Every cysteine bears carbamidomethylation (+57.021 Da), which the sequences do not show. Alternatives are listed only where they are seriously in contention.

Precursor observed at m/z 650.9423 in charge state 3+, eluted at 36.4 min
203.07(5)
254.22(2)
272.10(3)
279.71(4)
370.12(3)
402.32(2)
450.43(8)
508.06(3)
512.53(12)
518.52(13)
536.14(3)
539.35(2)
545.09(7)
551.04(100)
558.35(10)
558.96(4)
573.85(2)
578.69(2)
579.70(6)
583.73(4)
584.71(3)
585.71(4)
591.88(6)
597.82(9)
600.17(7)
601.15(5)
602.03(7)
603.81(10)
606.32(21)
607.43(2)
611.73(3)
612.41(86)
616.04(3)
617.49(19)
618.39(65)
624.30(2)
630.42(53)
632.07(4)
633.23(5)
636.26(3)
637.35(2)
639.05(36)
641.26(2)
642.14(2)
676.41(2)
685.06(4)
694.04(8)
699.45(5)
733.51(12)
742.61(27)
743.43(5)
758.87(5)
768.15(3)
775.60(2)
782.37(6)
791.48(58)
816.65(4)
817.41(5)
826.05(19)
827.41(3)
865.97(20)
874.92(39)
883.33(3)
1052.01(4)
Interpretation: TTS[Phospho]PSSDT[Phospho]DLLDRPASK [0.45] / TTS[Phospho]PSS[Phospho]DTDLLDRPASK [0.40] / TTS[Phospho]PS[Phospho]SDTDLLDRPASK [0.10]
Source protein: PHD finger protein 12 (Phf12, Q5SPL2) | Protein positions: 129-145
Fragment matches (first sequence): {"402.32": "y4", "558.35": "y5", "450.43": "y8^2", "699.45": "y12^2", "791.48": "y14^2", "874.92": "y15^2", "617.49": "y16^3", "203.07": "b2", "370.12": "b3", "641.26": "b6", "694.04": "y13-H3PO4^2", "826.05": "y15-H3PO4^2", "865.97": "y15-H2O^2", "551.04": "y15-H3PO4^3", "272.10": "b3-H3PO4", "536.14": "b5-H2O", "742.61": "y14-H3PO4^2 or y13^2", "618.39": "precursor-H3PO4^3"}

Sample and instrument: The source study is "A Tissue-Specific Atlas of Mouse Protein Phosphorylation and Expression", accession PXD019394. The sample was prepared from Mus musculus. Digestion was done with trypsin. Which instrument and fragmentation? LTQ Orbitrap and CID. Fragments were measured at unit resolution, so match them within 0.5 m/z.